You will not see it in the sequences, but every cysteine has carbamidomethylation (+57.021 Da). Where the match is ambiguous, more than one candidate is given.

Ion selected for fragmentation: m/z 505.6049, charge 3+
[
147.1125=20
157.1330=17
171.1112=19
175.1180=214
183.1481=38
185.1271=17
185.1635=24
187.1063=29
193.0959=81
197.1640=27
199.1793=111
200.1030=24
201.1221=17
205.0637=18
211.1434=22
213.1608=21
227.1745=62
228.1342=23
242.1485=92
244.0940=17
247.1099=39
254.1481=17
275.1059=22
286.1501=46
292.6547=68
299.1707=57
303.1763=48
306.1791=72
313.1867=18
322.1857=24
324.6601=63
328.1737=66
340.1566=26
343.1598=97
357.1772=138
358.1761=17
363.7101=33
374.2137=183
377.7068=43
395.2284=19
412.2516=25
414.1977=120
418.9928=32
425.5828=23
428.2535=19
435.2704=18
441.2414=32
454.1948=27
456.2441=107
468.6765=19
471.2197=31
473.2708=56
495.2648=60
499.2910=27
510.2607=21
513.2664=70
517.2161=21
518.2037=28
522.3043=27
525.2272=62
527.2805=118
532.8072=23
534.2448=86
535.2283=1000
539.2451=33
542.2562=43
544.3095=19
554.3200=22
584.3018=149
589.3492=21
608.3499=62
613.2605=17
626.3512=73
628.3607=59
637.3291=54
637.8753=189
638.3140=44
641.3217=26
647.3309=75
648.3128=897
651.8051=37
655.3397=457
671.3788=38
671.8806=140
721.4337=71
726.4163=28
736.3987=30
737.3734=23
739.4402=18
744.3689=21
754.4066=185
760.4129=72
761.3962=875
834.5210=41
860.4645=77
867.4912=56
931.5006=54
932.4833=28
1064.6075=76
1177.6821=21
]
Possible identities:
1) LQDVQAVLLCAQ[+0.9840]R (prob. 50%)
2) anything else (prob. 50%)
Peak identities:
175.12 y1
535.23 y4
648.31 y5
324.66 y5^2
761.40 y6
860.46 y7
931.50 y8
637.33 y11^2
242.15 b2
357.18 b3
456.24 b4
584.30 b5
655.34 b6
754.41 b7
867.49 b8
286.15 y2-18
517.22 y4-18
518.20 y4-17
744.37 y6-17
638.31 b6-17
736.40 b7-18
726.42 a7
171.11 internal-AV
185.16 internal-VL-28
199.18 internal-LL-28
200.10 internal-QA
213.16 internal-VL
227.17 internal-LL
228.13 internal-VQ
244.09 internal-QD
299.17 internal-VQA
343.16 internal-QDV
412.25 internal-QAVL
414.20 internal-DVQA
471.22 internal-QDVQ

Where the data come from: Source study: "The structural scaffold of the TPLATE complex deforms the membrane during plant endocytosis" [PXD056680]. The specimen is from Arabidopsis thaliana. Digest: trypsin.